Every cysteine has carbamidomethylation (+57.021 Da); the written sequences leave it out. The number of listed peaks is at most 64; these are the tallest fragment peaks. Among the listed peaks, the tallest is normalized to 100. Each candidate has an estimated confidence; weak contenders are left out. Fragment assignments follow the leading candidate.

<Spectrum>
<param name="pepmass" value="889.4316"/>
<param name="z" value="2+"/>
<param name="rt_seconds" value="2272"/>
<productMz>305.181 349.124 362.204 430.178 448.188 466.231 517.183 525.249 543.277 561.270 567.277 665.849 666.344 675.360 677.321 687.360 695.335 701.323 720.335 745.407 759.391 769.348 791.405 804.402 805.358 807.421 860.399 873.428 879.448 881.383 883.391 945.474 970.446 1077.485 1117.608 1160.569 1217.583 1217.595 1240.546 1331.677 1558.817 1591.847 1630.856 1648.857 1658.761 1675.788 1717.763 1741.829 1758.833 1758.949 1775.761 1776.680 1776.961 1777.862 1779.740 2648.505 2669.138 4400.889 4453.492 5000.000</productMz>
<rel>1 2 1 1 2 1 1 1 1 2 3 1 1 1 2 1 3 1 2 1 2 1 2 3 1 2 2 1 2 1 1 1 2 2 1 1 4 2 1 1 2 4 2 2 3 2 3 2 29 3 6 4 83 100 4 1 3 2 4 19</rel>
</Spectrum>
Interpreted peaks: 466.231 y4; 567.277 y5 +T; 695.335 y6 +Q; 945.474 y8 +HI; 1160.569 y10 +NT; 1217.595 y11 +G; 665.849 y12²⁺ +L; 349.124 b3 +TCS; 448.188 b4 +V; 561.270 b5 +L; 970.446 b9; 677.321 y6-H2O; 791.405 y7-NH3; 430.178 b4-H2O; 1777.862 precursor; 666.344 y12²⁺ iso1
Interpretation: TCSVLGNTHIQTFDGK (prob. 90%)
Modified residues: only the fixed ones
Chemical formula: C75H120N22O26S
Explained intensity: 37%
Backbone bonds with an ion: 9 of 15
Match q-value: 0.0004
Neutral mass: 1776.849 Da

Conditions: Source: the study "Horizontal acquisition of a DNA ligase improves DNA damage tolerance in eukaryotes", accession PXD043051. The specimen is from Adineta vaga. Sample details: material: whole animal soluble protein extract. Enzyme used for proteolysis: trypsin. Recorded on timsTOF Pro.